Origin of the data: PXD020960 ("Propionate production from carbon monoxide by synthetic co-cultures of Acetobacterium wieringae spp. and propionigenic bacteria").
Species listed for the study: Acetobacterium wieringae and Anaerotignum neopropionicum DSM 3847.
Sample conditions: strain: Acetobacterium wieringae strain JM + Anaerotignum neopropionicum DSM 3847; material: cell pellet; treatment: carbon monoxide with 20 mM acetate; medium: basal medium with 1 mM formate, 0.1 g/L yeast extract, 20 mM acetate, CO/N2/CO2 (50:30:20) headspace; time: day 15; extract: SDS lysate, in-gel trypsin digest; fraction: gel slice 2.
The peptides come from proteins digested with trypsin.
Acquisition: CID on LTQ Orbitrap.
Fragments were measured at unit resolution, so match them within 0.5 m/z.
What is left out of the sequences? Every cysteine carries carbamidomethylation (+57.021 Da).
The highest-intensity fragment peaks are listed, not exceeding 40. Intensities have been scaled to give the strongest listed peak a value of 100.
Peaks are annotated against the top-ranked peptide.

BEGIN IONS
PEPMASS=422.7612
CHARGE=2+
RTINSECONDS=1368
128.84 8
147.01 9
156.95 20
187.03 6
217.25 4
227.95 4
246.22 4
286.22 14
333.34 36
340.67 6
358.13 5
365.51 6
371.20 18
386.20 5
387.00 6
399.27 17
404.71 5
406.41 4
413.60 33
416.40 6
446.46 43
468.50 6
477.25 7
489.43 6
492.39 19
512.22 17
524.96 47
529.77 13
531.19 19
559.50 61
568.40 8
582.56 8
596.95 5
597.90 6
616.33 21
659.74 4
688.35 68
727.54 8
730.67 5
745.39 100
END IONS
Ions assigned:
- y7, 745.39
- y6, 688.35
- y5, 559.50
- y4, 446.46
- y3, 333.34
- parent-18^2+, 413.60
- b2, 156.95
- a4, 371.20
- b4, 399.27
- b5, 512.22
- b3, 286.22
- y1, 147.01
- y7-18, 727.54
- y2, 246.22
Candidate: VGEIISVK
Chance of being right: 99%
Modified residues: none
Calculated monoisotopic mass: 843.5066 Da
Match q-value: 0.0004
Source protein: 4-hydroxy-3-methylbut-2-enyl diphosphate reductase (ispH, A0A136WDG3)
Neutral mass: 843.508 Da